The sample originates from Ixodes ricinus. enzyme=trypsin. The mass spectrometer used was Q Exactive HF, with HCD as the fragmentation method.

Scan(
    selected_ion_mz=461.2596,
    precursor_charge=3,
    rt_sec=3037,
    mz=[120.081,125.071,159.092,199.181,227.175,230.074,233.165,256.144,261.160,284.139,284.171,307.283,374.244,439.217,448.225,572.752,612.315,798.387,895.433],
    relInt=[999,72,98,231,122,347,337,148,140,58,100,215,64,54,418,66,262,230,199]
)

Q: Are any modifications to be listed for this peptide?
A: No, nothing to report.

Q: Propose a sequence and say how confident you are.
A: FLLLPWAQEHK (99%)

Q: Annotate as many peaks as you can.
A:
* 284.17 = y2 +HK
* 612.32 = y5 +AQE
* 798.39 = y6 +W
* 895.43 = y7 +P
* 448.23 = y7²⁺
* 261.16 = b2 +FL
* 374.24 = b3 +L
* 439.22 = y7-H2O²⁺
* 233.17 = a2
* 199.18 = int(LL-CO)
* 227.18 = int(LL)
* 256.14 = int(PW-CO)
* 284.14 = int(PW)
* 120.08 = imm F
* 159.09 = imm W

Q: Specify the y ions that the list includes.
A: y2, y5, y6 and y7.

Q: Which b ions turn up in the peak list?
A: b2 and b3.